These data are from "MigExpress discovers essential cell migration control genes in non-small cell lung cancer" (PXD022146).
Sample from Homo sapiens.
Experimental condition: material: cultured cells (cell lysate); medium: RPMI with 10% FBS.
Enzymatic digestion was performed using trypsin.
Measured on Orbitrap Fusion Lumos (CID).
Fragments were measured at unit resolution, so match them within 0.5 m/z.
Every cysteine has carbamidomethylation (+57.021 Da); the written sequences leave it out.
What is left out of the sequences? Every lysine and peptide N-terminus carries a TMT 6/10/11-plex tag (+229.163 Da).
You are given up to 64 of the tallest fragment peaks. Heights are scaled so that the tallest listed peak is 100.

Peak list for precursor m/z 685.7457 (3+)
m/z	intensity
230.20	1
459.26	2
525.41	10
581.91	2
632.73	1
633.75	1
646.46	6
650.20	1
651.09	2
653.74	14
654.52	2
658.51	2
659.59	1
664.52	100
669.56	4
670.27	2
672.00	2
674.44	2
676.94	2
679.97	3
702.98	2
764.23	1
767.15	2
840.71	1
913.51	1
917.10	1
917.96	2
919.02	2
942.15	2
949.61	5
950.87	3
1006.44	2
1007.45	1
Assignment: LAYKDLEIQM(ox)K (90%)
Modified residues: oxidation on M10; Chemical formula: C85[13C]12H162N17[15N]3O25S; Theoretical neutral mass: 2054.2054 Da; Bonds covered: 4 of 10; Neutral mass: 2054.215 Da; Residues the ladder does not order: L1-D5, Q9-K11
Labelled peaks: {"y6": 1006.44, "b5^2+": 525.41, "b6^2+": 581.91, "b7^2+": 646.46, "b8^2+": 702.98, "precursor-H2O^3+": 679.97, "y6 13C": 1007.45}